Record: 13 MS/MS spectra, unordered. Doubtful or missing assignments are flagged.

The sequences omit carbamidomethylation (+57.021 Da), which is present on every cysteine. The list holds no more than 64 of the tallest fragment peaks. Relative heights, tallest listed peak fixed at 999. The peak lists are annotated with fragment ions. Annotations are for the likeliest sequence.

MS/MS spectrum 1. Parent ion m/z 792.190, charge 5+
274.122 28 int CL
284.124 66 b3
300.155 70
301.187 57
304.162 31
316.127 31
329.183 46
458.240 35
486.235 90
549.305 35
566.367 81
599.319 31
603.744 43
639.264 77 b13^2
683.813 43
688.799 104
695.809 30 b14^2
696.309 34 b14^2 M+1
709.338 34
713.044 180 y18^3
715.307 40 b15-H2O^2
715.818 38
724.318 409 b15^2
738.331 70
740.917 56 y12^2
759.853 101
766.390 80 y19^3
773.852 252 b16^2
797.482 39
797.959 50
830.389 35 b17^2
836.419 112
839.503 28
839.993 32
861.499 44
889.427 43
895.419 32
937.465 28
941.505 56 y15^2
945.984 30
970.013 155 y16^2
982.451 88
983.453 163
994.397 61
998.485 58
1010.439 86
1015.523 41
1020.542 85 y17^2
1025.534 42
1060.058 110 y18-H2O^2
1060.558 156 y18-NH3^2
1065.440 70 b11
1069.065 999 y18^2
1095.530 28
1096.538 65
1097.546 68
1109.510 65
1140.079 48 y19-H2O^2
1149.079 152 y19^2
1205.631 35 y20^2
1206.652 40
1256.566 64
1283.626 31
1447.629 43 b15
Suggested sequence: APDAGGCLHADPDLGVLCPTGCQLQEALLQQERPIR picked at isotope +1 [highly likely]
Chemical formula: C166H271N51O55S3; Cleavages seen: 12 of 35

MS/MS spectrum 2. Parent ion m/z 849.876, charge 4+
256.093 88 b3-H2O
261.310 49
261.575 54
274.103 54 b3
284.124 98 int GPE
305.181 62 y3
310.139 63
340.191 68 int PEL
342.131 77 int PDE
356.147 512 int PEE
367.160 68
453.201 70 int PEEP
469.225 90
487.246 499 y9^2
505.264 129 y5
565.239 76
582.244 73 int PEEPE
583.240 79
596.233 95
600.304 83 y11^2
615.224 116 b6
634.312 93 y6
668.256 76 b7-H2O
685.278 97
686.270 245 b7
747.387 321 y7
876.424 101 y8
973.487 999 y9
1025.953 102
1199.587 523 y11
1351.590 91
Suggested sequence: ASDPDEAGGPEGSEAVQSGTPEEPEPELEAEASK [highly likely]
Chemical formula: C139H214N36O63; Cleavages seen: 10 of 33

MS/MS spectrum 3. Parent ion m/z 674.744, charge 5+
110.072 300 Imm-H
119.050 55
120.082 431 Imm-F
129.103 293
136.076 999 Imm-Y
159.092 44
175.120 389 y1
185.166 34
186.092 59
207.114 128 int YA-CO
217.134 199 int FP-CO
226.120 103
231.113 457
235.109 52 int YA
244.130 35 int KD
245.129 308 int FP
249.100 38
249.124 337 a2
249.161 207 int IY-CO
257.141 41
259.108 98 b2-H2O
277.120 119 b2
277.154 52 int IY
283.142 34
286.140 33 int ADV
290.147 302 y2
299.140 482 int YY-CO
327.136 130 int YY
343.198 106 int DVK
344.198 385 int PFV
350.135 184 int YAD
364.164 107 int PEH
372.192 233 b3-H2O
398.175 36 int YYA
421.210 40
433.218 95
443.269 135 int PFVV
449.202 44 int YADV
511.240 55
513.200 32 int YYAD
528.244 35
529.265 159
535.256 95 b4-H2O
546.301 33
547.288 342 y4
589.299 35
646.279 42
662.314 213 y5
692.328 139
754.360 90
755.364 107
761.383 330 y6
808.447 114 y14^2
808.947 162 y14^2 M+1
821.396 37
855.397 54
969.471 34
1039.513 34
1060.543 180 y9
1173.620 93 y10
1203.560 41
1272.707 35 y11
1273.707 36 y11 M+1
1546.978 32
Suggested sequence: EFIYYADVKDPEHFPFVVLGNKVDKEDR [highly likely]
Chemical formula: C157H229N37O46; Cleavages seen: 10 of 27

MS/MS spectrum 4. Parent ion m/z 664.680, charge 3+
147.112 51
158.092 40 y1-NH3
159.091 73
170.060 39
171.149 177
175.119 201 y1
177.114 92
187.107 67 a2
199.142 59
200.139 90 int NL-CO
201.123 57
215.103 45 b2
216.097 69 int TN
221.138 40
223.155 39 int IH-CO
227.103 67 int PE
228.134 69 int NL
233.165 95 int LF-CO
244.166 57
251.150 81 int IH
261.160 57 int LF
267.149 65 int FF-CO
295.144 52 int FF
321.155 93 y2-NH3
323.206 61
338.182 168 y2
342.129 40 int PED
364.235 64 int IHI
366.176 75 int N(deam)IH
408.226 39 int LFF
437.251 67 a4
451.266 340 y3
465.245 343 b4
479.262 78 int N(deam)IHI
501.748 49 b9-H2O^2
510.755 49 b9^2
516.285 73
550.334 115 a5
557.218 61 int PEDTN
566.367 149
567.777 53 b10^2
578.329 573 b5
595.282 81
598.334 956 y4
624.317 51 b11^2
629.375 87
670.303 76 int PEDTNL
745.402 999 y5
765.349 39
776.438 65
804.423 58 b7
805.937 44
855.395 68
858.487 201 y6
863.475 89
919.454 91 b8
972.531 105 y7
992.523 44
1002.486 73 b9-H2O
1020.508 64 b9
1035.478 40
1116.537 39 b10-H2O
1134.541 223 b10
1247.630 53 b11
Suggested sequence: VN(deam)IHIPEDTNLFFLYR [almost certain]
Chemical formula: C94H138N22O26; Cleavages seen: 12 of 15

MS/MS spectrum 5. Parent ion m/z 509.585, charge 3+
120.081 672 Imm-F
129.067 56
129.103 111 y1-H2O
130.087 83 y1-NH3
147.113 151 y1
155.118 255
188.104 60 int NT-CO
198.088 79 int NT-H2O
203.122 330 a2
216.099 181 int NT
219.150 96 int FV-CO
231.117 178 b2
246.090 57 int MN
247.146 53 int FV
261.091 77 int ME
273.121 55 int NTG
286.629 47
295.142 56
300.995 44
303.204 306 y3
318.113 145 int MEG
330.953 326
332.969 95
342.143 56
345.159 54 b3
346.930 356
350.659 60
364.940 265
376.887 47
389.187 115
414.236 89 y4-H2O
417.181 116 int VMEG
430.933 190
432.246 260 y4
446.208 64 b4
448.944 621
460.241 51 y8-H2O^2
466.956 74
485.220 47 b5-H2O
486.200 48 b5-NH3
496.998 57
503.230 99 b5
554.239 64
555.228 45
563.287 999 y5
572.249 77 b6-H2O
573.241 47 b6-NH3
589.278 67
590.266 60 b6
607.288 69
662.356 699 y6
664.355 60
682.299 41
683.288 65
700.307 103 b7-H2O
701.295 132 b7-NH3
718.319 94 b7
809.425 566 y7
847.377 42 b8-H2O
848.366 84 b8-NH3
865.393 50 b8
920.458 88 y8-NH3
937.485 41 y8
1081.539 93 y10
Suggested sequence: VMNTGSQFVMEGVK [almost certain]
Chemical formula: C65H107N17O21S2; Cleavages seen: 11 of 13

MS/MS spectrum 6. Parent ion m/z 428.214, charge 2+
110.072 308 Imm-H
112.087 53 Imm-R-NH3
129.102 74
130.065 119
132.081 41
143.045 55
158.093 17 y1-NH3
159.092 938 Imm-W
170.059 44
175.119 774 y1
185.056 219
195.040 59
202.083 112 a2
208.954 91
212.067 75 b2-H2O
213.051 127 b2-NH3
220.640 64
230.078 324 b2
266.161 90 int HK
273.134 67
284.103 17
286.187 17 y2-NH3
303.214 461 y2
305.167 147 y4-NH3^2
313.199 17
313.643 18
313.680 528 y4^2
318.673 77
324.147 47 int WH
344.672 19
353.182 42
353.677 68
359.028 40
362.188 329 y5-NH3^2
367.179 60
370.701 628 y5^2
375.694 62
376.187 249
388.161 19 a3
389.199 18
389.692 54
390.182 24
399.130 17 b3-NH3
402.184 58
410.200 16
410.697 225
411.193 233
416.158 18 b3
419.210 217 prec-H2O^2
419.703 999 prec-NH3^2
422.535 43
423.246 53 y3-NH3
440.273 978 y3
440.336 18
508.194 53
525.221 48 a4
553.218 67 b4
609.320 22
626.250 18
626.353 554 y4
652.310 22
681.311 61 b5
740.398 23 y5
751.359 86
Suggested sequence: DNWHKR [highly likely]
Chemical formula: C37H54N14O10; Cleavages seen: 5 of 5

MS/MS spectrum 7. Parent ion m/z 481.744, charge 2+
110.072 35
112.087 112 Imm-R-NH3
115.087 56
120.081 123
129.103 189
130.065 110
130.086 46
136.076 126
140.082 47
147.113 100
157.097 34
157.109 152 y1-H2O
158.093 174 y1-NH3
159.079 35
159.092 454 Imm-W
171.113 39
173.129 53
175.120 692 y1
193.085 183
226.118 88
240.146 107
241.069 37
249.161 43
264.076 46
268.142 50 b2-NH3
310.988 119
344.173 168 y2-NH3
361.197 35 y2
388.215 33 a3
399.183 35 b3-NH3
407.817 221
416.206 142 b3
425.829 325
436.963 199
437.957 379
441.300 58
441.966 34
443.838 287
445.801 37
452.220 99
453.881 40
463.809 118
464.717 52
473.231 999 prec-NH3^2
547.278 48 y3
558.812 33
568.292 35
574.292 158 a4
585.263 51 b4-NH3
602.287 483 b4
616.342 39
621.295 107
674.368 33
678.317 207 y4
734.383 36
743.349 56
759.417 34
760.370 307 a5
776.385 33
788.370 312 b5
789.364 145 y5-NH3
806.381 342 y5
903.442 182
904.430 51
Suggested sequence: RQMWWR [almost certain]
Chemical formula: C44H63N15O8S; Cleavages seen: 5 of 5

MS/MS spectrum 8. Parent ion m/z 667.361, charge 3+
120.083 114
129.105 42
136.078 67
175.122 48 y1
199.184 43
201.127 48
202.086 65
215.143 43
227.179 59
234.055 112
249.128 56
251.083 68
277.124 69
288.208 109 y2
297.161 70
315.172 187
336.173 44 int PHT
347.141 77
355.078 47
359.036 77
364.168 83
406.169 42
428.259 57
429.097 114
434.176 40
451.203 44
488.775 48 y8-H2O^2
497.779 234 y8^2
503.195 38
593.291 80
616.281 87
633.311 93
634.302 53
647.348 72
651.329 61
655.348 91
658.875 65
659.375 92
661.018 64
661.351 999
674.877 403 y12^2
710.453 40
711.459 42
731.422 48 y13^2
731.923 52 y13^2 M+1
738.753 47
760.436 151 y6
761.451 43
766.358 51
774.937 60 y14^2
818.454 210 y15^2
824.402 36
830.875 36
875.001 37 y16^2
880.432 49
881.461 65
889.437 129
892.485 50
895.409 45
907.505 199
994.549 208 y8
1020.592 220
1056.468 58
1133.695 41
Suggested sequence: NHLSSIPSGLPHTLEELR [highly likely]
Chemical formula: C87H142N26O28; Cleavages seen: 9 of 17

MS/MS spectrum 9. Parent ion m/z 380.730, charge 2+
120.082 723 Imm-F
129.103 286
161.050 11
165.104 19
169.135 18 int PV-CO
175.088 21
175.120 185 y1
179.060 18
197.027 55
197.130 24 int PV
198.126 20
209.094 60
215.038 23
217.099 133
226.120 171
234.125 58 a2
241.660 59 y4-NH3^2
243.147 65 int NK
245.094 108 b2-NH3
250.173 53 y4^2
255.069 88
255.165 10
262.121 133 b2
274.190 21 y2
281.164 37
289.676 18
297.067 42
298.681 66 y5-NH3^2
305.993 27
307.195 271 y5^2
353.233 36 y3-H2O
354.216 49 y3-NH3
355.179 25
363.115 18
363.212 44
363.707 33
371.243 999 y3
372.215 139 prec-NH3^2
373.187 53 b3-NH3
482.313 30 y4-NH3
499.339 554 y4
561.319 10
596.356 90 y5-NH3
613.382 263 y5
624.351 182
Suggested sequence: FNKPVR [almost certain]
Chemical formula: C35H57N11O8; Cleavages seen: 5 of 5

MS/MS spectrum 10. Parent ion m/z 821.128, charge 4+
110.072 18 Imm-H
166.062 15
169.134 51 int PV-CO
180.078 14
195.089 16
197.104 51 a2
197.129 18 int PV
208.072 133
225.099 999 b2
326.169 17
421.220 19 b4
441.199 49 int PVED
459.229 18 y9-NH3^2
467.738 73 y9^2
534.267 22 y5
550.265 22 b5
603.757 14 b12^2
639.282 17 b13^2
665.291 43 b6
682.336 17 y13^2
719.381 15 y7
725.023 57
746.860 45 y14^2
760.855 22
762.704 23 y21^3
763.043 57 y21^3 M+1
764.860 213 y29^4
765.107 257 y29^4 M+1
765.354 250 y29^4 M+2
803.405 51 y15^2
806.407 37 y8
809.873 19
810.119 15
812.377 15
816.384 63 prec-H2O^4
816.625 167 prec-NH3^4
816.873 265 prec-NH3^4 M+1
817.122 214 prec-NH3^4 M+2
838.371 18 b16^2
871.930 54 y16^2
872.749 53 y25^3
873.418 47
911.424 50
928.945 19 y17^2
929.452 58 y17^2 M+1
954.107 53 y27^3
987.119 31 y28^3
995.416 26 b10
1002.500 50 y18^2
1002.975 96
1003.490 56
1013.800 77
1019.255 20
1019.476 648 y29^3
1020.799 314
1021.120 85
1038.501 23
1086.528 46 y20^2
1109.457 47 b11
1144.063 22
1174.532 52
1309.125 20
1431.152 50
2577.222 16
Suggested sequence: SHPVEDGGTDNPAFNHIELNSDQSGKSNGTR picked at isotope +1 [more likely than not] / SHPVEDGGTDNPAFN(deam)HIELNSDQSGKSNGTR [less likely]

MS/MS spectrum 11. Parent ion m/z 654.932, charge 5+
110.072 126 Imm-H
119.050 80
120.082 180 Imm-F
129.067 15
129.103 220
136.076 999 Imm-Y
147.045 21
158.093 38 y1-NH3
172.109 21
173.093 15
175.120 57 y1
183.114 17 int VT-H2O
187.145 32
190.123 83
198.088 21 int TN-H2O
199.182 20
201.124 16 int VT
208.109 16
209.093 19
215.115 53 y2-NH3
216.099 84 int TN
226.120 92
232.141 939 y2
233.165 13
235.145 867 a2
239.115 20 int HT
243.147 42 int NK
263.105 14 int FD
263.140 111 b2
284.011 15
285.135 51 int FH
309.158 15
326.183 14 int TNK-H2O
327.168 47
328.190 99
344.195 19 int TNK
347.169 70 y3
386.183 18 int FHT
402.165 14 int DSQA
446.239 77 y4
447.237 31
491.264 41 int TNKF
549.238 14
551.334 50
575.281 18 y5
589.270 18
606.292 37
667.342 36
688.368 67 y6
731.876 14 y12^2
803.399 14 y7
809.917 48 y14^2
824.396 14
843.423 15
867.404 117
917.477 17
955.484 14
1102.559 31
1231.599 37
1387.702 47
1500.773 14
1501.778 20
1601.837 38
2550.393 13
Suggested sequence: YVTNKFDSQAFHTIGVEFLNRDLEVDGR [highly likely]
Chemical formula: C146H220N40O46; Cleavages seen: 10 of 27

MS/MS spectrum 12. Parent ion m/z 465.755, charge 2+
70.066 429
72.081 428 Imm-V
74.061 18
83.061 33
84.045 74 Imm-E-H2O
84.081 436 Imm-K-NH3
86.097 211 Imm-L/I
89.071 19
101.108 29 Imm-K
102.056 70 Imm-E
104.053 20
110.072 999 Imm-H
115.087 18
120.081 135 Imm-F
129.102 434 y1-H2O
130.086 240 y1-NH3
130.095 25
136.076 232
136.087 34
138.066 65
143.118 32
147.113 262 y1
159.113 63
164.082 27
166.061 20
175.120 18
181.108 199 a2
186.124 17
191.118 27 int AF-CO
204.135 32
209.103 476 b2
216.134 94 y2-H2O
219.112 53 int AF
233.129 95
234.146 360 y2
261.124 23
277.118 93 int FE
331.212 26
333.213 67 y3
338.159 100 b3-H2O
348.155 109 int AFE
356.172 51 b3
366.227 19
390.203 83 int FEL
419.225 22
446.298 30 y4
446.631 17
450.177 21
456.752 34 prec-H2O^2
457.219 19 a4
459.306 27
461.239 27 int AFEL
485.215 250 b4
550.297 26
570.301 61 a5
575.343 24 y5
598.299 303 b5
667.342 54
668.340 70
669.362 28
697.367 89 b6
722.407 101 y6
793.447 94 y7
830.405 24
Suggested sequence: HAFELVSK [almost certain]
Chemical formula: C43H67N11O12; Cleavages seen: 7 of 7

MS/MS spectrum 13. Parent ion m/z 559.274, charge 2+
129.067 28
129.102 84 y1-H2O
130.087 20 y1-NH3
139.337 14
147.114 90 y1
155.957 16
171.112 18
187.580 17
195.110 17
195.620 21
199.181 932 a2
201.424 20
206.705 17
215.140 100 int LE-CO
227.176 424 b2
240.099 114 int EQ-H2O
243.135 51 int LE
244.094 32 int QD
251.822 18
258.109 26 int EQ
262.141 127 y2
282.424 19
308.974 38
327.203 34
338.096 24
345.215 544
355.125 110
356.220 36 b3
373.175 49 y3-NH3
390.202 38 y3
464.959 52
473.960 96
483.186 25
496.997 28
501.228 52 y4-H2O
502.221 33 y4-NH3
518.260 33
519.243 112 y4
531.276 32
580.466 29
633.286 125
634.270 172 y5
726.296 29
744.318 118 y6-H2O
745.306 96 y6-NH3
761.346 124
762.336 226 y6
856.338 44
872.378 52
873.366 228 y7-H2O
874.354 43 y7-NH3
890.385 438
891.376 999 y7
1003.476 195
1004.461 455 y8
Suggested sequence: ILEQDQ(deam)QDK [highly likely] / ILEQDQQ(deam)DK [less likely]
Chemical formula: C46H76N12O20; Cleavages seen: 8 of 8

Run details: Sample from Homo sapiens. The protein sample was treated with trypsin for digestion. How were the ions fragmented? By HCD.